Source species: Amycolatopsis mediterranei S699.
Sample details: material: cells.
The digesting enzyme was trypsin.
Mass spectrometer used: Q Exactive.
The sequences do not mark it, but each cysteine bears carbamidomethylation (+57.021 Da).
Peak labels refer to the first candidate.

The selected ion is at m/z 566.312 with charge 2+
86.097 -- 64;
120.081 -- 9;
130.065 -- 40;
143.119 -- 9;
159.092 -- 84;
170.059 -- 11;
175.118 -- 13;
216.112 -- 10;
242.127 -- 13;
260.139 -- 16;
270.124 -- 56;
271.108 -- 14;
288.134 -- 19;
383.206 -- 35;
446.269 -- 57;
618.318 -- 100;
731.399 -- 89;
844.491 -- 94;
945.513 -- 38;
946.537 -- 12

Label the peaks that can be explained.
- 175.12: y1 +R
- 446.27: y4 +ALS
- 618.32: y6 +GD
- 731.40: y7 +L
- 844.49: y8 +L
- 288.13: b2 +WT
- 270.12: b2-H2O
- 383.21: b3-H2O
- 260.14: a2
- 86.10: imm L/I
- 159.09: imm W

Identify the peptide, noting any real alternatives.
WTLLGDALSR, probability 0.99

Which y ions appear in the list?
y1, y4, y6, y7 and y8.